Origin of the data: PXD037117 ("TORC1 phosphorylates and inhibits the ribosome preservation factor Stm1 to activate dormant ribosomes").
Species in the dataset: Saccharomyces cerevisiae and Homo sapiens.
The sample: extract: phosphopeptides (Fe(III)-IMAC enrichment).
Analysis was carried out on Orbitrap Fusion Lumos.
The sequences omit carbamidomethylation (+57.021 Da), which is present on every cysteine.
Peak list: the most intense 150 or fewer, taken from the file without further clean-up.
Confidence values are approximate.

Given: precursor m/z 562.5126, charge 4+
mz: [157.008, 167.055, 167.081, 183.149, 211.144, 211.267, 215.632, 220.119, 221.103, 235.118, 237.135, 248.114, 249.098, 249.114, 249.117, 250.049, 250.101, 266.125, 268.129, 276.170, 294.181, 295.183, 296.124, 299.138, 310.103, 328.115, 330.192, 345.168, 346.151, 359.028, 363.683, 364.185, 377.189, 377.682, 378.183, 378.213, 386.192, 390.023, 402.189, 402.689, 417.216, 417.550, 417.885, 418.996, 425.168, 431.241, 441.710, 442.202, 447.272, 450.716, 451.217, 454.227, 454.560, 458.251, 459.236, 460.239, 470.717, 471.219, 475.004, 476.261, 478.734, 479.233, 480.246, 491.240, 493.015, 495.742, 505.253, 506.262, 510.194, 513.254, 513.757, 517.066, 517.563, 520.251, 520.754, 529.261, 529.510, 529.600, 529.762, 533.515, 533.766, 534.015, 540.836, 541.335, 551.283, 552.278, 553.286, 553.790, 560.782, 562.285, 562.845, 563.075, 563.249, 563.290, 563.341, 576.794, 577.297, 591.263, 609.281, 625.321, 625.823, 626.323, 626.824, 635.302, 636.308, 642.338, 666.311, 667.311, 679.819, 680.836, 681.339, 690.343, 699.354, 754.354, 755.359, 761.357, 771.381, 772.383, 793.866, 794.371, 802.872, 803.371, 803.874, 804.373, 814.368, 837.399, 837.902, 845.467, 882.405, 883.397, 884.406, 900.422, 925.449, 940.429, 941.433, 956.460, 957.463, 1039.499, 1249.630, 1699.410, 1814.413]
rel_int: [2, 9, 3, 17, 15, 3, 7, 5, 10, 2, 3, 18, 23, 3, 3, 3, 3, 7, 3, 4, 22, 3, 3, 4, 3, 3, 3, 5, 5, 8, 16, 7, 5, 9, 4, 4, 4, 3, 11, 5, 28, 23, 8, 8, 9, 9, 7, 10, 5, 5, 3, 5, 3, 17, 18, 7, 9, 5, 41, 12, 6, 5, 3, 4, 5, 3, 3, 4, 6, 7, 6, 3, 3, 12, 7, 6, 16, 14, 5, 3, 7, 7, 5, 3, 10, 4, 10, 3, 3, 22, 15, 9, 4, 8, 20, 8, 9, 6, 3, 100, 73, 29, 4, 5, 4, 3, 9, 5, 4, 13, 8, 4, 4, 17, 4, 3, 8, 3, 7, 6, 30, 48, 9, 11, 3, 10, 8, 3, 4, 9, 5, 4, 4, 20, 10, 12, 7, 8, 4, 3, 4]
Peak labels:
y2+ 294.181
y4+ 480.246
y5+ 551.283
y6+ 666.311
y7+ 803.371
y7++ 402.189
y8+ 940.429
y8++ 470.717
y9+ 1039.499
y9++ 520.251
y10++ 576.794
y11+ 1249.630
y11++ 625.321
y11+++ 417.216
y15+++ 591.263
b2+ 266.125
b4+ 476.261
y2-H2O+ 276.170
y12-H2O++ 680.836
y15-H3PO4++ 837.399
b2-H2O+ 248.114
b2-NH3+ 249.098
b3-H2O+ 345.168
b3-NH3+ 346.151
b4-H2O+ 458.251
b4-NH3+ 459.236
b6-H3PO4+ 642.338
b7-H3PO4+ 771.381
b7-H3PO4++ 386.192
b8-H3PO4+ 900.422
b8-H3PO4++ 450.716
internal PL-CO 183.149
internal PL 211.144
internal HP 235.118
internal VH 237.135
internal PLVH 447.272
internal PLVHHD 699.354
b2-H2O+ isotope 249.114
b2-H2O+ isotope 249.117
y2+ isotope 295.183
y7++ isotope 402.689
y11+++ isotope 417.550
y11+++ 2nd isotope 417.885
b8-H3PO4++ isotope 451.217
b4-NH3+ isotope 460.239
y8++ isotope 471.219
y9++ isotope 520.754
y5+ isotope 552.278
y10++ isotope 577.297
y11++ isotope 625.823
y11++ 2nd isotope 626.323
y11++ 3rd isotope 626.824
y6+ isotope 667.311
y12-H2O++ isotope 681.339
b7-H3PO4+ isotope 772.383
y7+ isotope 804.373
y15-H3PO4++ isotope 837.902
y8+ isotope 941.433
Candidate: QHPLPS(ph)EEPLVHHDAGEFK (very strong)
Precursor mass error: +2.5 ppm; Matched intensity: 56%